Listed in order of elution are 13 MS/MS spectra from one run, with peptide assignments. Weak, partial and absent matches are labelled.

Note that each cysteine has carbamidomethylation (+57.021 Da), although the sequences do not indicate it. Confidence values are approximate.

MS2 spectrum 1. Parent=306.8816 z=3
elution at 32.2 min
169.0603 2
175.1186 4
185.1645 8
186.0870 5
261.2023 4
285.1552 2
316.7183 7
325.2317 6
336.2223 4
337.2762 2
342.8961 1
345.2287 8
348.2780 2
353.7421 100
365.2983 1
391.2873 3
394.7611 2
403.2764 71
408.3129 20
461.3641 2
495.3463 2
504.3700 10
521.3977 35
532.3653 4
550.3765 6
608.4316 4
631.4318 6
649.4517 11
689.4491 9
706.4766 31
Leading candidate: no confident match

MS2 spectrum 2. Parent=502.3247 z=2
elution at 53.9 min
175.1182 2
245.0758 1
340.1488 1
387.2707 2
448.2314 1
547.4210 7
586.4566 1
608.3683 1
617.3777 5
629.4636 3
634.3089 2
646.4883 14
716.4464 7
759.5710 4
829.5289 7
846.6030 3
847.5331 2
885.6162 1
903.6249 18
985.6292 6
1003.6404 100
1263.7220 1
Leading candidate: unidentified

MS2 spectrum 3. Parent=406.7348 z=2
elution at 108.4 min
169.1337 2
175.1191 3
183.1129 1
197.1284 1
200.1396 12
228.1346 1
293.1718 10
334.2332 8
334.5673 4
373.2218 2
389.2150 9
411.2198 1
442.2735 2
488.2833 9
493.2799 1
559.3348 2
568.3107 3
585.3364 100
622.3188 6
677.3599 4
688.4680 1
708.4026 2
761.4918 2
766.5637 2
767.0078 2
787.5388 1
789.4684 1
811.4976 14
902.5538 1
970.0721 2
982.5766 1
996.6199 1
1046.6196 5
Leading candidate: NIPVVDR
Confidence in the match: likely
Peak labels:
ion	m/z
internal-PV-CO	169.1337
y1	175.1191
internal-PV	197.1284
a2	200.1396
b2	228.1346
y5²⁺	293.1718
y3	389.2150
y4	488.2833
y5-NH3	568.3107
y5	585.3364

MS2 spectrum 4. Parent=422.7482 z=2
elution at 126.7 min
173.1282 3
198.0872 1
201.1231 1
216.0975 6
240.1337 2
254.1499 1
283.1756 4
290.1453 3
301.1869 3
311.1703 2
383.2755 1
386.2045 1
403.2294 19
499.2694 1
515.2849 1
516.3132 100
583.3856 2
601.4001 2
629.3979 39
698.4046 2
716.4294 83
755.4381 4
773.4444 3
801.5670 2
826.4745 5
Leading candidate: QSLIDIR
Confidence in the match: possible
Not ruled out: QSILDIR, possible; TNILLDR, unlikely
Peak labels (top candidate):
ion	m/z
internal-SL-CO	173.1282
b2-H2O	198.0872
internal-SL	201.1231
b2	216.0975
a3	301.1869
b3-H2O	311.1703
y3-NH3	386.2045
y3	403.2294
y4	516.3132
y5	629.3979
y6	716.4294

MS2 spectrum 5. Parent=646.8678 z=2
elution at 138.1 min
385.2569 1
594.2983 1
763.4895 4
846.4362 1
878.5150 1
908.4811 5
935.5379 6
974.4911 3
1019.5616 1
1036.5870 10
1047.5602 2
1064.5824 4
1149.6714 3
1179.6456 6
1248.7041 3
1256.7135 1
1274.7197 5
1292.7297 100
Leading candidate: no reliable match

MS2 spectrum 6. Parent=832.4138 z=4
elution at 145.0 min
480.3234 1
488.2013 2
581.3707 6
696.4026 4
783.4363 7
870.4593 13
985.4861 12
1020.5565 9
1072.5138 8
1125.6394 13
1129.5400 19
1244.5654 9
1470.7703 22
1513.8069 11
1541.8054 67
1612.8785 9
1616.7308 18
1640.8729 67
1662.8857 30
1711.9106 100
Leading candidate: unassigned

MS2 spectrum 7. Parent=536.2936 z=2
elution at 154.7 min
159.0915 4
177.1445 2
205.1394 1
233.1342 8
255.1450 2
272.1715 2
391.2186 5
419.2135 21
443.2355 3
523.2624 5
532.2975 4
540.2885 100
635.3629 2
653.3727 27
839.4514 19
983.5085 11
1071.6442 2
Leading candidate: no reliable match

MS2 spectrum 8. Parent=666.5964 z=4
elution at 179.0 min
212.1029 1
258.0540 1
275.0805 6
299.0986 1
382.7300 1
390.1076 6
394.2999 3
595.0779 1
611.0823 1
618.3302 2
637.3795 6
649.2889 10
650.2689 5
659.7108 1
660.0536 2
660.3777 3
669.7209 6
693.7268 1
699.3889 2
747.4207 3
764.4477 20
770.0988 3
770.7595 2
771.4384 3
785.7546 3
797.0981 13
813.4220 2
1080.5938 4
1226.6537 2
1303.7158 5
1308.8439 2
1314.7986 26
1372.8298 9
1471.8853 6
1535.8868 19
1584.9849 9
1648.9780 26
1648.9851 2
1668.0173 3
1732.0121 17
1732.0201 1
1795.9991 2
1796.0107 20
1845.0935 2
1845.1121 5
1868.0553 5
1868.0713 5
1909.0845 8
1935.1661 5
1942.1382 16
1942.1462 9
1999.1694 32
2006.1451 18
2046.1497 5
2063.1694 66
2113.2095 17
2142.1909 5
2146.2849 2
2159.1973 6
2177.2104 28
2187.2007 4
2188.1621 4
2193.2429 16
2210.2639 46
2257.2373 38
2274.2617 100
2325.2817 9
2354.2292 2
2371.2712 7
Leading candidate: unassigned

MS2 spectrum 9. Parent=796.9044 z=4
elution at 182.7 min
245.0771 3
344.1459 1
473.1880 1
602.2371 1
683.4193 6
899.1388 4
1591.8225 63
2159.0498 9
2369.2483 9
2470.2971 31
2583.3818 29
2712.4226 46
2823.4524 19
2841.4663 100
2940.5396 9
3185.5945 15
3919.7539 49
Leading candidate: no reliable match

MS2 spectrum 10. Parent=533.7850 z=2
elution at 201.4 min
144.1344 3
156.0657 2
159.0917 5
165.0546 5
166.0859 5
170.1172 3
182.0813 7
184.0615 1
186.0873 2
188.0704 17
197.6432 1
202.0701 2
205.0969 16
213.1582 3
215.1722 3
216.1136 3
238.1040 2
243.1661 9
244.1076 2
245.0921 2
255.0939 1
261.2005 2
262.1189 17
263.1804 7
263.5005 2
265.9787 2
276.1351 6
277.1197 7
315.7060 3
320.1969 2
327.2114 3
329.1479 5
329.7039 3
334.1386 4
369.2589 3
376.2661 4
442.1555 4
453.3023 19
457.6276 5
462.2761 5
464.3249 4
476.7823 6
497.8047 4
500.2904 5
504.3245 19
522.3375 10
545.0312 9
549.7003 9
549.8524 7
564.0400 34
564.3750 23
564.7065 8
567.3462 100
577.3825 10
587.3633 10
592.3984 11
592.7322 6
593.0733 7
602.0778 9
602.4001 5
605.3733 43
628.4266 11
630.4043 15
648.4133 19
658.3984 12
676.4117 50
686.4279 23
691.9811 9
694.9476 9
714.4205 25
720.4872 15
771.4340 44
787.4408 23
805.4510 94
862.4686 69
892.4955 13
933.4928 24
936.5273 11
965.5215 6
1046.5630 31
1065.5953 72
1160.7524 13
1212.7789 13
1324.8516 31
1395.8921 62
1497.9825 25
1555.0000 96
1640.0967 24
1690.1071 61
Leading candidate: no reliable match

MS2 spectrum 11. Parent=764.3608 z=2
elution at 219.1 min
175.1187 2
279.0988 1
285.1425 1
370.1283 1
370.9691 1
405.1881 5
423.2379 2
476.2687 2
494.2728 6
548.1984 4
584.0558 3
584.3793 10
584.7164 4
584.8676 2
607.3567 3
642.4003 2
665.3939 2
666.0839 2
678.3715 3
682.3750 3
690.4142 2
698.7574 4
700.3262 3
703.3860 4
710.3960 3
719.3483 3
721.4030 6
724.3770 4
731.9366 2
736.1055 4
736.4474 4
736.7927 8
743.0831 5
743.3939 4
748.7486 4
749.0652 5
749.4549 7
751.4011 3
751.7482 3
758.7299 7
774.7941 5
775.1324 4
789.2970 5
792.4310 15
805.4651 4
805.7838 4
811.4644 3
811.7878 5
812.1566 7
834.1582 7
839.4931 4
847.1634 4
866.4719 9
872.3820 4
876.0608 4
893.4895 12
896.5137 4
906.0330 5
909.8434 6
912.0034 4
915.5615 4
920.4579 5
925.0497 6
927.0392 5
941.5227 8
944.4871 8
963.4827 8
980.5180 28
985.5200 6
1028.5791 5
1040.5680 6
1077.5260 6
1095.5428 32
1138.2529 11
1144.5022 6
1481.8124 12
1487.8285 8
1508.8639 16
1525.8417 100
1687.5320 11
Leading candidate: [-17.0265]-QSAYDSTANIATFR
Confidence in the match: probable
Peak labels:
ion	m/z
y1	175.1187
y3	423.2379
y4-H2O	476.2687
y4	494.2728
b5	548.1984
y5	607.3567
y13-NH3²⁺	700.3262
y6-H2O	703.3860
y6	721.4030
b8-H2O	789.2970
y7	792.4310
y8	893.4895
y9-NH3	963.4827
y9	980.5180
y10-H2O	1077.5260
y10	1095.5428

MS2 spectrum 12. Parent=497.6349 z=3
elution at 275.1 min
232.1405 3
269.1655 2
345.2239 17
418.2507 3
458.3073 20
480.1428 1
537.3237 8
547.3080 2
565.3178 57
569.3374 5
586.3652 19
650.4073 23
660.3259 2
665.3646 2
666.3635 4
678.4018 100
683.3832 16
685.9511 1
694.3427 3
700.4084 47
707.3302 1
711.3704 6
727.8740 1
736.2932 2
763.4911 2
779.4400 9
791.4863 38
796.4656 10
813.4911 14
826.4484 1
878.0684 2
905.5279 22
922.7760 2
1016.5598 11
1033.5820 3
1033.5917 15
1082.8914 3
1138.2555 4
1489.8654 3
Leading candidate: unassigned

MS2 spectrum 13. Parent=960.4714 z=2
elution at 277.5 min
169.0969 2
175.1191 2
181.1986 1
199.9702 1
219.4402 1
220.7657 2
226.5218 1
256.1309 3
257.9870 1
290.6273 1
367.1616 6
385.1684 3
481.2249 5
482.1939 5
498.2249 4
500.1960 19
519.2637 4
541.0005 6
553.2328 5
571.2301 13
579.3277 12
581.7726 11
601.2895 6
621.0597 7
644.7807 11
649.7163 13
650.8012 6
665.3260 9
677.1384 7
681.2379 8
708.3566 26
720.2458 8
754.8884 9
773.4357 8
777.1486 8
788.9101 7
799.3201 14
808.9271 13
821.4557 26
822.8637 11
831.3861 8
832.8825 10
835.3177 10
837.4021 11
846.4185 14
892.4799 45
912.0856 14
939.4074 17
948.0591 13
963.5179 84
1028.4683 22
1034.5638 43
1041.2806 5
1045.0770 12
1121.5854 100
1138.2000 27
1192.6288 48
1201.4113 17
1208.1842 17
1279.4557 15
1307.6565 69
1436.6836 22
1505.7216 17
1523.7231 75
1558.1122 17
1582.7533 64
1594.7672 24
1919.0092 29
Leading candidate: unknown

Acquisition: The sample is from Physcomitrium patens. The proteins had been digested by trypsin. Data acquired on LTQ Orbitrap Velos.